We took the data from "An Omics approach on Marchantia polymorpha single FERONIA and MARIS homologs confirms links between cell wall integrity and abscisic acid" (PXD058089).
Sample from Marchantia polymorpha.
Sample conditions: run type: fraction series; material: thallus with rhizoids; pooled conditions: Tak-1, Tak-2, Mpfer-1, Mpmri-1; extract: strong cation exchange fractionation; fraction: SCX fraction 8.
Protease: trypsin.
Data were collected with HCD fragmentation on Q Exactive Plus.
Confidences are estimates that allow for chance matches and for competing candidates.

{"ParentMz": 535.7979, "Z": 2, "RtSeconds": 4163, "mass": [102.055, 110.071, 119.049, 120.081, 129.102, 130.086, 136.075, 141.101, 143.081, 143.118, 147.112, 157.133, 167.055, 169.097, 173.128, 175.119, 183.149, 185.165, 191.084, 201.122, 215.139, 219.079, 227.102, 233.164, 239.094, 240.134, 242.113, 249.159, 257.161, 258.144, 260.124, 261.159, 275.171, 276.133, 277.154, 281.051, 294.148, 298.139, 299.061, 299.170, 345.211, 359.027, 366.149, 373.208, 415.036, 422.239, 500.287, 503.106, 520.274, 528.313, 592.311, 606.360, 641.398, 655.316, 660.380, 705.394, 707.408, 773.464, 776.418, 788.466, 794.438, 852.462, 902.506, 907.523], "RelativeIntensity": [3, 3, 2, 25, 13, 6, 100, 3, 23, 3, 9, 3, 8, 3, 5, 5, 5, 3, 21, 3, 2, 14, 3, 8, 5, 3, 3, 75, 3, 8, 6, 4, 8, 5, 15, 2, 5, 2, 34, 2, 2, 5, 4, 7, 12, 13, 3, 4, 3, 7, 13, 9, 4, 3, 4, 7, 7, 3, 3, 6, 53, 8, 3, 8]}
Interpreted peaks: 147.112 y1 | 275.171 y2 | 422.239 y3 | 606.360 y5 | 707.408 y6 | 794.438 y7 | 907.523 y8 | 277.154 b2 | 129.102 y1-18 | 130.086 y1-17 | 257.161 y2-18 | 258.144 y2-17 | 249.159 a2 | 173.128 internal LS-28 | 201.122 internal LS | 233.164 internal LF-28 | 242.113 internal STA-18 | 260.124 internal STA | 261.159 internal LF | 276.133 internal FQ | 373.208 internal LSTA | 120.081 immonium F | 136.075 immonium Y
Peptide candidates:
1) YLSTALFQK, probability 0.99
Mods: none; Share of listed intensity explained: 61%; Bond coverage: 7 of 8